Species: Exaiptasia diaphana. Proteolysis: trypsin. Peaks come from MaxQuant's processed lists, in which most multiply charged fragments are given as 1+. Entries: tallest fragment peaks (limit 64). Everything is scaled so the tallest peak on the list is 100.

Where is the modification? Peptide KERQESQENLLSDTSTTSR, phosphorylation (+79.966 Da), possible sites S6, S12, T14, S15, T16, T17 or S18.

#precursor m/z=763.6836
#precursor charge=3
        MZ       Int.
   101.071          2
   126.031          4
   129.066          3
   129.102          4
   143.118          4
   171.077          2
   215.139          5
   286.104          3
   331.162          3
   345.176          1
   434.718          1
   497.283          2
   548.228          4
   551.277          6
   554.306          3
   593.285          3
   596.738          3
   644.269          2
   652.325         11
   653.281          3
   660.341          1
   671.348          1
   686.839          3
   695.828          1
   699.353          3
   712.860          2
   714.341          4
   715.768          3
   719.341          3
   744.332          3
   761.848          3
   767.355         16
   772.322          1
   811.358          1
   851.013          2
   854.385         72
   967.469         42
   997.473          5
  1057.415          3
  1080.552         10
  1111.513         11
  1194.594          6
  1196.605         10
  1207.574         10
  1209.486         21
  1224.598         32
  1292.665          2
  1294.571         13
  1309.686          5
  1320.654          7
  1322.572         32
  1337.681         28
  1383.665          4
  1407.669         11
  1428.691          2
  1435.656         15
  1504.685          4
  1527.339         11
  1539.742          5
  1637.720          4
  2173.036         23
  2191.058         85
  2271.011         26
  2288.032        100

The fragment evidence, y8 at 854.385, b9 at 1209.486 and b10 at 1322.572, agrees with S6 but not with S12. Placement on S6 fits y8 at 854.385, b9 at 1209.486 and b10 at 1322.572; placement on T14 does not. The observation of y8 at 854.385, b9 at 1209.486 and b10 at 1322.572 is consistent with S6 and inconsistent with S15. Site: S6. Peptide: KERQES(ph)QENLLSDTSTTSR.

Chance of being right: 99%
Assigned peaks: 854.385: y8; 967.469: y9; 1322.572: b10; 1224.598: b10-H3PO4; 1337.681: b11-H3PO4; 1209.486: b9; 767.355: y7; 1435.656: b11; 1294.571: a10; 652.325: y6; 1111.513: b9-H3PO4; 1407.669: a11; 1080.552: y10; 551.277: y5; 1194.594: y11; 997.473: b8-H3PO4; 1539.742: b13-H3PO4; 1637.720: b13; 1504.685: b12-H2O; 548.228: b8(2+); 761.848: b12(2+); 596.738: b9-NH3(2+); 653.281: b10-NH3(2+); 712.860: b12-H3PO4(2+); 101.071: imm. Q; 671.348: b5; 434.718: b7-H3PO4(2+)